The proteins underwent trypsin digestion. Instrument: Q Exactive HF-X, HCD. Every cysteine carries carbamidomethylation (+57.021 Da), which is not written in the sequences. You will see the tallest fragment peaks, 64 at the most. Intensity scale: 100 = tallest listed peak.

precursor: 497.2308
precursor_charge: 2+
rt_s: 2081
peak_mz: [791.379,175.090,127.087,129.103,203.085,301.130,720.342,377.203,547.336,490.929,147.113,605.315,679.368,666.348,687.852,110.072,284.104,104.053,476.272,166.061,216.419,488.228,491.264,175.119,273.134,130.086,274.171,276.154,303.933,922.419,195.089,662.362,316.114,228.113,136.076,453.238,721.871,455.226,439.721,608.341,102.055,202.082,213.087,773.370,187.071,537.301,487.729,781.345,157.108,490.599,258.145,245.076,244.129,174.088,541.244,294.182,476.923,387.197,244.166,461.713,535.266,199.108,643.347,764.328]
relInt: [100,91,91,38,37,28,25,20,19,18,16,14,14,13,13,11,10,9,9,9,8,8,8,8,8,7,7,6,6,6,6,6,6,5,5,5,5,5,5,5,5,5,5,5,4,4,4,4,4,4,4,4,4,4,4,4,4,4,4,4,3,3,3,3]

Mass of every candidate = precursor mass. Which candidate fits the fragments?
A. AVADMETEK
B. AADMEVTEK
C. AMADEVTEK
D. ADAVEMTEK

Option C. Matched b and y ion counts: 5 for A, 7 for B, 10 for C and 6 for D.

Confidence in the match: 0.99
Peak labels: 102.055 is immonium E, 104.053 is immonium M, 129.103 is y1-H2O, 130.086 is y1-NH3, 147.113 is y1, 175.090 is a2, 187.071 is internal AD, 203.085 is b2, 245.076 is internal DE, 258.145 is y2-H2O, 276.154 is y2, 316.114 is internal ADE, 377.203 is y3, 461.713 is y8(2+), 476.272 is y4, 488.228 is prec-H2O(2+), 605.315 is y5, 720.342 is y6, 773.370 is y7-H2O, 791.379 is y7, 922.419 is y8